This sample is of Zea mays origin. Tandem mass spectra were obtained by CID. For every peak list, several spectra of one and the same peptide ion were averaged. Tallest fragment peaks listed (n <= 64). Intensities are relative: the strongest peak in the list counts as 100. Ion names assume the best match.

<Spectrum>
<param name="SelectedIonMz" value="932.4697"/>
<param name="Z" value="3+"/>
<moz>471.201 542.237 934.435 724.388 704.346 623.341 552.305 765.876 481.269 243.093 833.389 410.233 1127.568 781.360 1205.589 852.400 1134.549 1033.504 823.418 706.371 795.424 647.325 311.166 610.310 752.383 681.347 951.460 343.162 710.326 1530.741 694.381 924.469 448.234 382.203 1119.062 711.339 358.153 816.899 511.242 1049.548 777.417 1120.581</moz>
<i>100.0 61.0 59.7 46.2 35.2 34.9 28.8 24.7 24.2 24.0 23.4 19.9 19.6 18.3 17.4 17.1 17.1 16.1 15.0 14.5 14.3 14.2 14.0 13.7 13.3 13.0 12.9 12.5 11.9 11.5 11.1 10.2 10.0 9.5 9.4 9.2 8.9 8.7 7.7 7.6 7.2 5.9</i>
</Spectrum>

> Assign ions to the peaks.
448.234 = y4, 647.325 = y7, 704.346 = y8, 833.389 = y9, 934.435 = y10, 1033.504 = y11, 1134.549 = y12, 1205.589 = y13, 1530.741 = y16, 765.876 = y16^2, 1127.568 = y25^2, 243.093 = b2, 471.201 = b4, 542.237 = b5, 710.326 = b7, 781.360 = b8, 852.400 = b9, 951.460 = b10, 1119.062 = y25-NH3^2, 311.166 = int. APAA, 358.153 = int. EVE, 410.233 = int. PAAAV, 481.269 = int. PAAAVA, 711.339 = b7 isotope

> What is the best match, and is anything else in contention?
(ac)-AEVEAPAAAVAAATPEVATVTEGGAATEAK
ID confidence: 99%

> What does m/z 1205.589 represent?
m/z 1205.589 represents y13, namely the last 13 residues (ATVTEGGAATEAK), charge 1+.

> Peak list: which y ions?
y4, y7, y8, y9, y10, y11, y12, y13, y16 and y25.